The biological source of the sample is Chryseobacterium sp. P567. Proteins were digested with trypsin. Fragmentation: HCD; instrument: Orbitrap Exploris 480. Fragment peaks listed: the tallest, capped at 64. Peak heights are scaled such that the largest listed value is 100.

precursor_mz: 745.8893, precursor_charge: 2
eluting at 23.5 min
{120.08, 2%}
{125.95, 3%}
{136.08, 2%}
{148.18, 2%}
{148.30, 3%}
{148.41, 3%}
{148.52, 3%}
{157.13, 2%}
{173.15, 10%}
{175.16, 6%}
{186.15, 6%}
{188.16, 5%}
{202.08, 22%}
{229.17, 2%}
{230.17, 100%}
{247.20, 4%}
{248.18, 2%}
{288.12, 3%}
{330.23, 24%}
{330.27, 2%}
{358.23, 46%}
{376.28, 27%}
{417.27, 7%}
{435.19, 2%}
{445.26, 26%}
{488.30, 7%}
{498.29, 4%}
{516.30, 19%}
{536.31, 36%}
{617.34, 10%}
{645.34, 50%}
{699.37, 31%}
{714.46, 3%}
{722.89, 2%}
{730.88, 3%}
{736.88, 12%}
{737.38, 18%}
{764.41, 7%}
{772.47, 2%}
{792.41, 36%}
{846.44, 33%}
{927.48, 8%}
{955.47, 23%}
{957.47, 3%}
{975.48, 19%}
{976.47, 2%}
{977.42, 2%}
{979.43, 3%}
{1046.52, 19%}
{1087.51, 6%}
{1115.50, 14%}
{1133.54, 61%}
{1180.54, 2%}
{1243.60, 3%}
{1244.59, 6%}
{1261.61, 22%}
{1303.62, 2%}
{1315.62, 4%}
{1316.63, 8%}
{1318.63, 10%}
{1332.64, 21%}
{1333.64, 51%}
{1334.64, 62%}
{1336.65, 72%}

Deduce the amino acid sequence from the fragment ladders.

From precursor m/z 745.8893 and charge 2+, the neutral mass comes to 1489.764 Da.

The y-ion series, read from the C-terminus, with a start of 19.018 (water plus a proton):
y1 376.28: +357.26 = K(+229.16)
y2 536.31: +160.03 = C(+57.02)
y3 699.37: +163.06 = Y
y4 846.44: +147.07 = F
y5 975.48: +129.04 = E
y6 1046.52: +71.04 = A
y7 1133.54: +87.02 = S
Remainder from the last y ion to MH+: 357.23 = Q with the terminal +229.16

We read the b series from the N-terminus, starting from a proton (1.007):
b1 358.23: +357.22 = Q with the terminal +229.16
b2 445.26: +87.03 = S
b3 516.30: +71.04 = A
b4 645.34: +129.04 = E
b5 792.41: +147.07 = F
b6 955.47: +163.06 = Y
b7 1115.50: +160.03 = C(+57.02)
Beyond the last b ion, up to the whole peptide (MH+, less water): 357.26 = K(+229.16)

The spectrum is assigned to [TMT6plex]-QSAEFYC[Carbamidomethyl]K[TMT6plex], calculated mass 1489.764 Da.

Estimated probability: 0.99
Fragment matches: 120.08 is F immonium, 136.08 is Y immonium, 230.17 is tag ion, 288.12 is int(SAE), 330.23 is a1, 358.23 is b1, 376.28 is y1, 417.27 is a2, 435.19 is int(SAEF), 445.26 is b2, 488.30 is a3, 498.29 is b3-H2O, 516.30 is b3, 536.31 is y2, 617.34 is a4, 645.34 is b4, 699.37 is y3, 736.88 is prec-H2O 2+, 737.38 is prec-NH3 2+, 764.41 is a5, 792.41 is b5, 846.44 is y4, 927.48 is a6, 955.47 is b6, 957.47 is y5-H2O, 975.48 is y5, 1046.52 is y6, 1087.51 is a7, 1115.50 is b7, 1133.54 is y7